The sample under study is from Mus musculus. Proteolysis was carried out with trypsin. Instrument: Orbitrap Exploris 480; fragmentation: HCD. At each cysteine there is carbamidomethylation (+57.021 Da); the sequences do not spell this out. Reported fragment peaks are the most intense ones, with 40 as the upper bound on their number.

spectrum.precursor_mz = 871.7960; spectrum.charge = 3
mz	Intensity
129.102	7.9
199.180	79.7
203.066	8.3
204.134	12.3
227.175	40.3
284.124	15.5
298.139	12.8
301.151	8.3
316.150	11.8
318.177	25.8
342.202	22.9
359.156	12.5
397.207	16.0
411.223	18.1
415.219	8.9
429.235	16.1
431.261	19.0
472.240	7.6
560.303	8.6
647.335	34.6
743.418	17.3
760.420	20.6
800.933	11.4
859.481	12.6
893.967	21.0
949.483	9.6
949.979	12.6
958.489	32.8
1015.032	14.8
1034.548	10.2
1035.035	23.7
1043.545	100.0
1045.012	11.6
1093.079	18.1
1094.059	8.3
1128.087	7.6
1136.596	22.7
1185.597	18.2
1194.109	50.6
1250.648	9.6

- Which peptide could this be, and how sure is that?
  ILDSVGIEADDDRLNKVISELNGK
Match confidence: 99%

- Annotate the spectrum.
  y1-H2O 129.102, a2 199.180, internal DS 203.066, y2 204.134, b2 227.175, internal LDS-H2O 298.139, y3-NH3 301.151, internal LDS 316.150, y3 318.177, b3 342.202, internal DSVG 359.156, b4-H2O 411.223, internal LDSV 415.219, b4 429.235, y4 431.261, y5 560.303, y6 647.335, y13++ 743.418, y7 760.420, y14++ 800.933, y8 859.481, y16++ 893.967, y17-H2O++ 949.483, y17-NH3++ 949.979, y17++ 958.489, y18++ 1015.032, y19-NH3++ 1035.035, y19++ 1043.545, y20++ 1093.079, y21-NH3++ 1128.087, y21++ 1136.596, y22-NH3++ 1185.597, y22++ 1194.109, y23++ 1250.648

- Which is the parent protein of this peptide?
  Large ribosomal subunit protein P2 (Rplp2, P99027), residues 26 to 49.

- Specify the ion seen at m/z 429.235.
  The signal at m/z 429.235 corresponds to b4, namely the first 4 residues (ILDS), charge 1+.